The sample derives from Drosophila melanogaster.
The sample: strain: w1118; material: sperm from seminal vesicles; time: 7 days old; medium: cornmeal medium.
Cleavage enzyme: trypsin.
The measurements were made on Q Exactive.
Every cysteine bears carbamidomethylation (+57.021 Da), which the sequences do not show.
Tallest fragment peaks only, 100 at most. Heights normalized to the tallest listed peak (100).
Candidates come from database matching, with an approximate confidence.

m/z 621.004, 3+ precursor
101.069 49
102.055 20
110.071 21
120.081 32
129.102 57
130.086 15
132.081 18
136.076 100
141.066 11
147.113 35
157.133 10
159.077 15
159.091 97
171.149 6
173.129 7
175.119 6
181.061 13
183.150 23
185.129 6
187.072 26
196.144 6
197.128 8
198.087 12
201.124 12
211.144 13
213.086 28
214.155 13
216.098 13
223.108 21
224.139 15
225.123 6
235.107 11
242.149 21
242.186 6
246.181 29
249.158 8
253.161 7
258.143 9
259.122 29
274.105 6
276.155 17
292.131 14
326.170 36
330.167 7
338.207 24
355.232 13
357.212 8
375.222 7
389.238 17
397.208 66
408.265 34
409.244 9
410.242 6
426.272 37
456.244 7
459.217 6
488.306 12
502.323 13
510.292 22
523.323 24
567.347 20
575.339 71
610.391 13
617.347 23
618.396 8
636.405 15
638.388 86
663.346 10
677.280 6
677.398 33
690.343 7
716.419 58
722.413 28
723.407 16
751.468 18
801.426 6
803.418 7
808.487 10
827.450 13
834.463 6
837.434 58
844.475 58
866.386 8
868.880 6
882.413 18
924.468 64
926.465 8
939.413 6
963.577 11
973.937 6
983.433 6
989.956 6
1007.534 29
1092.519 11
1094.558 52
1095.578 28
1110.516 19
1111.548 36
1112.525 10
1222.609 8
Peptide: KLPDIAIGESN[+0.9840]FSLEVK, 0.99
PTMs: deamidation on N11
Molecular formula: C84H137N19O28
Intensity explained: 39%
Bond coverage: 13 of 16
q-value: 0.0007
Taxon: Drosophila melanogaster
Measured neutral mass: 1859.990 Da
Matched peaks: {"imm E": 102.055, "imm F": 120.081, "y1-H2O+": 129.102, "y1-NH3+": 130.086, "y1+": 147.113, "internal AIG": 242.149, "b2+": 242.186, "y2+": 246.181, "internal GES": 274.105, "internal LPD": 326.170, "internal SLE": 330.167, "internal IAIG": 355.232, "y3-H2O+": 357.212, "y3+": 375.222, "internal PDIA": 397.208, "y4+": 488.306, "internal PDIAI": 510.292, "b5+": 567.347, "y5+": 575.339, "a6+": 610.391, "b6+": 638.388, "y6+": 722.413, "b7+": 751.468, "b8+": 808.487, "y7+": 837.434, "y8+": 924.468, "b10-NH3+": 1007.534, "y10-H2O+": 1092.519, "y10+": 1110.516}